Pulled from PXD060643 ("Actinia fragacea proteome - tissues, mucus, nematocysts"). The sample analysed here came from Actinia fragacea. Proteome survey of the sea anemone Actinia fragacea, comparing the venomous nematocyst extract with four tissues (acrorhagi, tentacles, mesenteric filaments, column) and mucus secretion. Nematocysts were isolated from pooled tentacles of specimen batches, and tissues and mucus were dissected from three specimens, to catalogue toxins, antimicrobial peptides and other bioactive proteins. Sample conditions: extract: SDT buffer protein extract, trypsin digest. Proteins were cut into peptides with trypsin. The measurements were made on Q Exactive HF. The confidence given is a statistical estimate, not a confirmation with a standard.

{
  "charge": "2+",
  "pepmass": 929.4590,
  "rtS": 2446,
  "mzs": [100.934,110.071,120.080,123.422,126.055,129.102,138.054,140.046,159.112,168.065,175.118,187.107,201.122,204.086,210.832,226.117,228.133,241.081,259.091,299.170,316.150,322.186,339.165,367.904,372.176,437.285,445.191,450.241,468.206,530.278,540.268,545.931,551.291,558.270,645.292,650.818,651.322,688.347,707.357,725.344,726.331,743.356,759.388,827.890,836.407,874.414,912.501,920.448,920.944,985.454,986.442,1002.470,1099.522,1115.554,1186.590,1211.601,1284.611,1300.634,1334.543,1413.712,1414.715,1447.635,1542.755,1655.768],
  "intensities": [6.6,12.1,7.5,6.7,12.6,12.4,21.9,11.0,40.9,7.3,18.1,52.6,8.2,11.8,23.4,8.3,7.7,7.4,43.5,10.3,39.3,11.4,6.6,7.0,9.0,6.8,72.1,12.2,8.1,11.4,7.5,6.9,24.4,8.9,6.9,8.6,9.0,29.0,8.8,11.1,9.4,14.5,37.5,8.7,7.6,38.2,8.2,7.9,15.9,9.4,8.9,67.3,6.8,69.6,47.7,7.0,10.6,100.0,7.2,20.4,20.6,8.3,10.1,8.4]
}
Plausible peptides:
1. SVEEINALQDAHTQFR (prob. 99%)
Mods: none | Elemental formula: C79H124N24O28 | Theoretical neutral mass: 1856.9017 Da | Explained intensity: 81% | Backbone bonds with an ion: 14 of 15 | Protein: Spectrin alpha chain, non-erythrocytic 1-like (LOC116308157, A0A6P8J9G7) | Protein positions: 2068-2083 | Observed mass: 1856.903 Da | Cleavage: one end was not made by the enzyme
Peak identities:
110.071: H immonium
120.080: F immonium
159.112: a2
175.118: y1
187.107: b2
228.133: int. IN
241.081: int. EE-H2O
259.091: int. EE
299.170: int. INA
316.150: b3
322.186: y2
372.176: int. EEI
445.191: b4
450.241: y3
530.278: a5
540.268: b5-H2O
551.291: y4
558.270: b5
650.818: y11++
651.322: y11++ iso1
688.347: y5
707.357: y12++
725.344: b7-H2O
726.331: b7-NH3
743.356: b7
759.388: y6
827.890: y14-NH3++
836.407: y14++
874.414: y7
920.448: p-H2O++
920.944: p-NH3++
985.454: y8-NH3
1002.470: y8
1099.522: b10
1115.554: y9
1186.590: y10
1300.634: y11
1413.712: y12
1414.715: y12 iso1
1542.755: y13